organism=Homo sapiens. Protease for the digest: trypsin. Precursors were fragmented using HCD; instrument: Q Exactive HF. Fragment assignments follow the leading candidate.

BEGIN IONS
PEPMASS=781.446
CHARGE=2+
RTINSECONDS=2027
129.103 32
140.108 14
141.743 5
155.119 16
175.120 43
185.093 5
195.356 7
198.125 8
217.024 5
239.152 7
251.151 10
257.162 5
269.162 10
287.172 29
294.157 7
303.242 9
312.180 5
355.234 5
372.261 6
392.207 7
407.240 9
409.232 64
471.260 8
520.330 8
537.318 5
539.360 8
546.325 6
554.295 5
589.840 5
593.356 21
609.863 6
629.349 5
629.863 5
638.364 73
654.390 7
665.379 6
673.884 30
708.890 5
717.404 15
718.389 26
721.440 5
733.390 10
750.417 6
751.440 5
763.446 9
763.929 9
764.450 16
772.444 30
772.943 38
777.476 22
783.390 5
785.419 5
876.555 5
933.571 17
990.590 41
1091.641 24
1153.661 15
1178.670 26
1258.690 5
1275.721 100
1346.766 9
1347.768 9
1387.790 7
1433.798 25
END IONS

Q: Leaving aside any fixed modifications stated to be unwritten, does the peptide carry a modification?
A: Yes, it has propionylation on K10 and propionylation on K11.

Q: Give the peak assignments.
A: y1 at 175.120, y2 at 312.180, y3 at 409.232, y4 at 593.356, y5 at 777.476, y6 at 876.555, y7 at 933.571, y8 at 990.590, y9 at 1091.641, y9++ at 546.325, y10 at 1178.670, y10++ at 589.840, y11 at 1275.721, y11++ at 638.364, y12 at 1346.766, y12++ at 673.884, y13 at 1433.798, y13++ at 717.404, b3 at 287.172, b5 at 471.260, b9 at 785.419, b11 at 1153.661, b13 at 1387.790, y3-NH3 at 392.207, y9-H2O++ at 537.318, y11-NH3 at 1258.690, y11-NH3++ at 629.863, y12-NH3++ at 665.379, y13-NH3++ at 708.890, b2-H2O at 198.125, b3-H2O at 269.162, b6-H2O at 554.295, precursor-H2O++ at 772.444, precursor-NH3++ at 772.943, internal-PS at 185.093, y12 isotope at 1347.768

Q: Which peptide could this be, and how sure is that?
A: KSAPSTGGVK(+56.03)K(+56.03)PHR
How sure: 90%

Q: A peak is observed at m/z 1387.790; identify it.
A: m/z: 1387.790 | Ion: b13 | Description: the first 13 residues (KSAPSTGGVKKPH), charge 1+

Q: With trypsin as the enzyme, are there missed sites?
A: Cleavage did not occur after K1; the total is 1.